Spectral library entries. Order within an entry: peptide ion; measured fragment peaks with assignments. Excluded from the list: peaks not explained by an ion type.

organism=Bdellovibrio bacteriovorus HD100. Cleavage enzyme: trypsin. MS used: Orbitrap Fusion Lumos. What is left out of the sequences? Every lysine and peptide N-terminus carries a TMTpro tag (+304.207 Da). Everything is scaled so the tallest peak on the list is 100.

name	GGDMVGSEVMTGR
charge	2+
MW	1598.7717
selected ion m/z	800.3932
│ m/e │ rel. int. │ assignment │
│ 316.160 │ 8 │ y3-NH3 │
│ 333.187 │ 8 │ y3 │
│ 362.235 │ 8 │ b1 │
│ 464.226 │ 11 │ y4 │
│ 534.284 │ 37 │ b3 │
│ 563.296 │ 28 │ y5 │
│ 665.322 │ 29 │ b4 │
│ 736.393 │ 7 │ a5 │
│ 764.391 │ 25 │ b5 │
│ 779.374 │ 11 │ y7 │
│ 791.383 │ 20 │ precursor-H2O++ │
│ 821.409 │ 14 │ b6 │
│ 836.389 │ 20 │ y8 │
│ 908.448 │ 6 │ b7 │
│ 935.459 │ 14 │ y9 │
│ 1037.490 │ 34 │ b8 │
│ 1066.498 │ 100 │ y10 │
│ 1136.556 │ 15 │ b9 │
│ 1181.526 │ 7 │ y11 │
│ 1238.549 │ 9 │ y12 │
│ 1267.594 │ 9 │ b10 │
$$$$
ID confidence: confident

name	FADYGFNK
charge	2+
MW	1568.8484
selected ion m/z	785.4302
│ m/e │ rel. int. │ assignment │
│ 305.214 │ 51 │ whole tag │
│ 424.289 │ 28 │ a1 │
│ 451.318 │ 54 │ y1 │
│ 452.282 │ 56 │ b1 │
│ 523.321 │ 27 │ b2 │
│ 565.362 │ 39 │ y2 │
│ 638.347 │ 100 │ b3 │
│ 769.453 │ 36 │ y4 │
│ 801.411 │ 23 │ b4 │
│ 858.431 │ 24 │ b5 │
│ 932.519 │ 46 │ y5 │
│ 933.522 │ 53 │ y5 M+1 │
│ 1005.503 │ 15 │ b6 │
│ 1118.575 │ 12 │ y7 │
$$$$
ID confidence: confident

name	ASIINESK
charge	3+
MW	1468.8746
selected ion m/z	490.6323
│ m/e │ rel. int. │ assignment │
│ 305.214 │ 8 │ whole tag │
│ 376.250 │ 4 │ b1 │
│ 445.274 │ 3 │ b2-H2O │
│ 451.320 │ 100 │ y1 │
│ 463.283 │ 13 │ b2 │
│ 504.310 │ 84 │ y6++ │
│ 538.352 │ 9 │ y2 │
│ 548.373 │ 8 │ a3 │
│ 558.356 │ 3 │ b3-H2O │
│ 576.367 │ 18 │ b3 │
│ 689.451 │ 5 │ b4 │
│ 781.437 │ 3 │ y4 │
$$$$
ID confidence: confident

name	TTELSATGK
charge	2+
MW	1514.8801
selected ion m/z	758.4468
│ m/e │ rel. int. │ assignment │
│ 305.214 │ 50 │ whole tag │
│ 406.263 │ 41 │ b1 │
│ 451.321 │ 51 │ y1 │
│ 507.309 │ 26 │ b2 │
│ 508.342 │ 51 │ y2 │
│ 608.357 │ 21 │ a3 │
│ 609.388 │ 79 │ y3 │
│ 636.352 │ 85 │ b3 │
│ 680.427 │ 42 │ y4 │
│ 749.438 │ 100 │ b4 │
│ 767.458 │ 75 │ y5 │
│ 836.471 │ 51 │ b5 │
│ 880.543 │ 40 │ y6 │
│ 889.494 │ 14 │ b6-H2O │
│ 907.508 │ 37 │ b6 │
│ 1008.556 │ 33 │ b7 │
│ 1009.589 │ 18 │ y7 │
│ 1065.578 │ 19 │ b8 │
│ 1110.633 │ 34 │ y8 │
$$$$
ID confidence: confident

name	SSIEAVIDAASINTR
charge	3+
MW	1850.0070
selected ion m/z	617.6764
│ m/e │ rel. int. │ assignment │
│ 175.119 │ 6 │ y1 │
│ 201.123 │ 4 │ int. SI │
│ 229.117 │ 4 │ int. ID │
│ 300.155 │ 3 │ int. EAV │
│ 373.183 │ 4 │ y3-NH3 │
│ 390.208 │ 6 │ y3 │
│ 392.246 │ 4 │ b1 │
│ 461.271 │ 4 │ b2-H2O │
│ 479.278 │ 17 │ b2 │
│ 503.291 │ 9 │ y4 │
│ 564.365 │ 3 │ a3 │
│ 574.351 │ 4 │ b3-H2O │
│ 590.324 │ 24 │ y5 │
│ 592.360 │ 35 │ b3 │
│ 661.360 │ 35 │ y6 │
│ 693.412 │ 4 │ a4 │
│ 721.403 │ 73 │ b4 │
│ 732.397 │ 50 │ y7 │
│ 764.445 │ 6 │ a5 │
│ 792.440 │ 100 │ b5 │
│ 829.411 │ 5 │ y8-H2O │
│ 847.423 │ 68 │ y8 │
│ 863.514 │ 5 │ a6 │
│ 891.507 │ 31 │ b6 │
│ 960.508 │ 36 │ y9 │
│ 1059.580 │ 4 │ y10 │
$$$$
ID confidence: confident